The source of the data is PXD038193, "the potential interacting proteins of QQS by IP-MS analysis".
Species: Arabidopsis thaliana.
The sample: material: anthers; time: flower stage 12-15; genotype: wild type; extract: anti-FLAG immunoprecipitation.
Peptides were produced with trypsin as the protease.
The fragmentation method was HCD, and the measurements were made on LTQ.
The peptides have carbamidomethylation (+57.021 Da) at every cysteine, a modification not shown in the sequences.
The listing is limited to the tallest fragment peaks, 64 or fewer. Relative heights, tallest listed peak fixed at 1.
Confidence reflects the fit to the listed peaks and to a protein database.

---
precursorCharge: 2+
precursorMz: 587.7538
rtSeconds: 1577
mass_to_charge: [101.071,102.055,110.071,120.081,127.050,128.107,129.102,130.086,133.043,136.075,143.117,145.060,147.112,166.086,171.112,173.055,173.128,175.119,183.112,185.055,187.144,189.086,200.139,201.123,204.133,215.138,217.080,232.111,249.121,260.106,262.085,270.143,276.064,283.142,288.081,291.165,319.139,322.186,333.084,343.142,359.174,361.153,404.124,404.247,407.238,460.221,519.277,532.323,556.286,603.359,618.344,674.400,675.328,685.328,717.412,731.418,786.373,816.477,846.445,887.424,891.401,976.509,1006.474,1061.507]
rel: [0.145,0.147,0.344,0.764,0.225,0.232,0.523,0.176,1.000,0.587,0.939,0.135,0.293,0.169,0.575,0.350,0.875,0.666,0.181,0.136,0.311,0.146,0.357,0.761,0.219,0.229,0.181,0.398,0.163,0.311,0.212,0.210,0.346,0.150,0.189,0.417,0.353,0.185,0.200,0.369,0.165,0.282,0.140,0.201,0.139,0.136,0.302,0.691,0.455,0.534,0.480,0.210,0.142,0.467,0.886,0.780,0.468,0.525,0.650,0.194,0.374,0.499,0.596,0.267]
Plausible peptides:
1. GDDTTESFFR (prob. 99%)
Molecular formula: C50H71N13O20 | Monoisotopic mass: 1173.4938 Da | Explained intensity: 17% | Bonds covered: 7 of 9 | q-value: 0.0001 | Residues whose order the peaks leave open: G1-D2, S7-F8
Peaks accounted for: imm(F) 120.081; y1 175.119; y6 786.373; y5 685.328; y4 556.286; b2 173.055; y7 887.424; b3 288.081; y2 322.186; imm(E) 102.055; a2 145.060